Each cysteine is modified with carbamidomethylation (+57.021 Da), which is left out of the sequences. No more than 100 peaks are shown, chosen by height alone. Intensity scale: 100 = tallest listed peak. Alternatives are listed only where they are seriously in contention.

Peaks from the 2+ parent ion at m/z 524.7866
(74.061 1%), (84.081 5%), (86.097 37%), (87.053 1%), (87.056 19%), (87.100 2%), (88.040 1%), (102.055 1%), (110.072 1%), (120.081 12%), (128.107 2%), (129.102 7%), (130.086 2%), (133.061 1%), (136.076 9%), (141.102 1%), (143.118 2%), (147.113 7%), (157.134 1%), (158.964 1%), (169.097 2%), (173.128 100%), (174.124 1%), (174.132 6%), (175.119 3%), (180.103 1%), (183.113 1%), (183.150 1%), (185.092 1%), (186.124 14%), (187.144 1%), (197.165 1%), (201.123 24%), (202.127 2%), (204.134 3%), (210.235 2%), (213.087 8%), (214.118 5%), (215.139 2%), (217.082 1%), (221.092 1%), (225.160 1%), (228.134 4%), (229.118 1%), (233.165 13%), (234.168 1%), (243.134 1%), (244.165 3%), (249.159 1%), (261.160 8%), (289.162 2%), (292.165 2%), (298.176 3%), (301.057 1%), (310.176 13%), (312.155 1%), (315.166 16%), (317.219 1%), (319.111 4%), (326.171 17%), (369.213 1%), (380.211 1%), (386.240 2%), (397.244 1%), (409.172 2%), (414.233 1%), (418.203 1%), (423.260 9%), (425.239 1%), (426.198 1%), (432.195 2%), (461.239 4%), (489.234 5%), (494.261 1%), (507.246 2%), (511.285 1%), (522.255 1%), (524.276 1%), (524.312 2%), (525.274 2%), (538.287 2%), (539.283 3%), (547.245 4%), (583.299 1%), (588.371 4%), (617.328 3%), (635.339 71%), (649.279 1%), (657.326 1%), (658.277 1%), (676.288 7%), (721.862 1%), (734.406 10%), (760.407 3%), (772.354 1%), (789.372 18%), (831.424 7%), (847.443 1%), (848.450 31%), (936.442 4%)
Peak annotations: 147.113 -> y(1) +K | 310.176 -> y(2) +Y | 423.260 -> y(3) +I | 538.287 -> y(4) +D | 635.339 -> y(5) +P | 734.406 -> y(6) +V | 848.450 -> y(7) +N | 201.123 -> b(2) +SL | 315.166 -> b(3) +N | 414.233 -> b(4) +V | 511.285 -> b(5) +P | 129.102 -> y(1)-H2O | 130.086 -> y(1)-NH3 | 292.165 -> y(2)-H2O | 617.328 -> y(5)-H2O | 831.424 -> y(7)-NH3 | 183.113 -> b(2)-H2O | 494.261 -> b(5)-NH3 | 173.128 -> a(2) | 386.240 -> a(4) | 185.092 -> internal-PD-CO | 186.124 -> internal-NV-CO | 213.087 -> internal-PD | 214.118 -> internal-NV | 228.134 -> internal-LN | 229.118 -> internal-DI | 312.155 -> internal-VPD | 326.171 -> internal-PDI | 425.239 -> internal-VPDI | 426.198 -> internal-NVPD | 489.234 -> internal-PDIY | 84.081 -> immonium K-NH3 | 86.097 -> immonium L/I | 87.056 -> immonium N | 88.040 -> immonium D | 136.076 -> immonium Y | 87.100 -> immonium L/I isotope | 174.132 -> a(2) isotope | 202.127 -> b(2) isotope
First choice: SLNVPDIYK
Confidence: 99%
Formula: C48H77N11O15
Share of listed intensity explained: 75%
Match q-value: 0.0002
Organism: Candidatus Nitrosocaldus

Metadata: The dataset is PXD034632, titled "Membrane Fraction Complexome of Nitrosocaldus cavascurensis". Organism(s): Candidatus Nitrosocaldus cavascurensis. Recorded for this sample: material: cell membrane fraction; medium: freshwater medium with 1 mM ammonium chloride and 1 mM pyruvate; setting: bioreactor batch culture at 68 °C, pH 7.0; extract: n-dodecyl-beta-D-maltoside solubilized membrane proteins, blue-native PAGE gel bands. Digest: trypsin. The data come from Q Exactive HF. The peak lists were processed by MaxQuant, which moves fragments of known charge to their 1+ m/z.